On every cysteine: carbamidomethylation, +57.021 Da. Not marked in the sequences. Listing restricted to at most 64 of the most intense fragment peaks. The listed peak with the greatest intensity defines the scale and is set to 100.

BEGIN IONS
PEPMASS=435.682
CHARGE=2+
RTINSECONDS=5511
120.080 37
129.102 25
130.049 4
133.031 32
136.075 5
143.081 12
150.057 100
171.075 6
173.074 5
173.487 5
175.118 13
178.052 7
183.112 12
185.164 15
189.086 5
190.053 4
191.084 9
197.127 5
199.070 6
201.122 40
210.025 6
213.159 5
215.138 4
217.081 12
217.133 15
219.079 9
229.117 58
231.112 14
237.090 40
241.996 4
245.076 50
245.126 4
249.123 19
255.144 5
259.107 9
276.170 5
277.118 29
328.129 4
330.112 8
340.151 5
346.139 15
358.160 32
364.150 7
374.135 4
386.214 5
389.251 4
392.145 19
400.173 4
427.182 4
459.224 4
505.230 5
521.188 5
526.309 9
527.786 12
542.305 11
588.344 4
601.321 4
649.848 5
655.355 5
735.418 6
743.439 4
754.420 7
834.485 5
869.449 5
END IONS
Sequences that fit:
1) IDEFESM (90%)
Modifications: none; Calculated mass: 869.3477 Da; Matched intensity: 45%; Cleavages seen: 5 of 6; Measured neutral mass: 869.349 Da
Marked peaks: 150.057 -> y1; 237.090 -> y2; 229.117 -> b2; 358.160 -> b3; 505.230 -> b4; 219.079 -> y2-H2O; 340.151 -> b3-H2O; 201.122 -> a2; 346.139 -> internal FES-H2O; 364.150 -> internal FES; 374.135 -> internal DEF-H2O; 392.145 -> internal DEF; 521.188 -> internal DEFE; 120.080 -> immonium F
Likely co-fragmented peptide: IVEVPFKGDVEHTIR [z=4] - 175.118 -> y1; 213.159 -> b2; 389.251 -> y3; 526.309 -> y4; 655.355 -> y5; 754.420 -> y6; 869.449 -> y7

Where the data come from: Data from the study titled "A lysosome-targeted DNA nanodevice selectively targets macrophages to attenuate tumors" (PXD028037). The material is from Mus musculus. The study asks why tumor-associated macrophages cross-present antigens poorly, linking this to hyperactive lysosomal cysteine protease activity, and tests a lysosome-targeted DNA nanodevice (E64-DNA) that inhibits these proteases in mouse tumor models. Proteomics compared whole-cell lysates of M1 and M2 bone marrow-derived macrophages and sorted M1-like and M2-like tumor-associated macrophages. Cells lysed in 4% sodium deoxycholate, reduced with DTT, alkylated with iodoacetamide, trypsin digested overnight, SDC removed by TFA precipitation, desalted on Oasis HLB µElution plate; LC-MS/MS on Orbitrap Fusion Lumos. Digestion: trypsin. Precursors were fragmented using HCD; instrument: Orbitrap Fusion Lumos.